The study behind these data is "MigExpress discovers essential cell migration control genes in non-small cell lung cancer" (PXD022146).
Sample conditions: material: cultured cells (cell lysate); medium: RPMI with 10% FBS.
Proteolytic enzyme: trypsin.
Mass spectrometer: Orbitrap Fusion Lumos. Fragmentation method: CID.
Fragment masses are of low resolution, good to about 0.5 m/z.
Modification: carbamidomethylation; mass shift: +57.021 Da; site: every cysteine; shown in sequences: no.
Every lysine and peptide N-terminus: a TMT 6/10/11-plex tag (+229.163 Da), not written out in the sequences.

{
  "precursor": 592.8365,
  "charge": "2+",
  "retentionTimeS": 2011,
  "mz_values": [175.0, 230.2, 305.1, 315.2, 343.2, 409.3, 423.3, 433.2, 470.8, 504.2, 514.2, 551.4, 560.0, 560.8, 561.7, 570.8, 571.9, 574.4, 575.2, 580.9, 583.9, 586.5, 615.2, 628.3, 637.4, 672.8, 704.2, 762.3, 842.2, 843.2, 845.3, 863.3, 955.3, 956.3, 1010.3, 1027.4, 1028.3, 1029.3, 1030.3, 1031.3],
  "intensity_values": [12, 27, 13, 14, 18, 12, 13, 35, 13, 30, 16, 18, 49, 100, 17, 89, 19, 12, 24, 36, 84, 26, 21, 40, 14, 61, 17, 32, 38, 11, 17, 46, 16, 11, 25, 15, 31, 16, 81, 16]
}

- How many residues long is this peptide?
  8 amino acid residues.

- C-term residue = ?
  Arginine (R)

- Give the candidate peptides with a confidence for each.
  1. LGNTFTFR | 0.99

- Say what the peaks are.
  175.0 is y1, 842.2 is y7, 343.2 is b1, 514.2 is b3, 615.2 is b4, 762.3 is b5, 863.3 is b6, 1010.3 is b7, 305.1 is y2-17, 845.3 is b6-18, 315.2 is a1, 583.9 is precursor-18^2, 843.2 is y7 isotope

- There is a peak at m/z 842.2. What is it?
  The ion y7 accounts for m/z 842.2: the last 7 residues (GNTFTFR), charge 1+.

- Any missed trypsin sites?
  No.

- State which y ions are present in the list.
  y1 and y7.

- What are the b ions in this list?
  b1, b3, b4, b5, b6 and b7.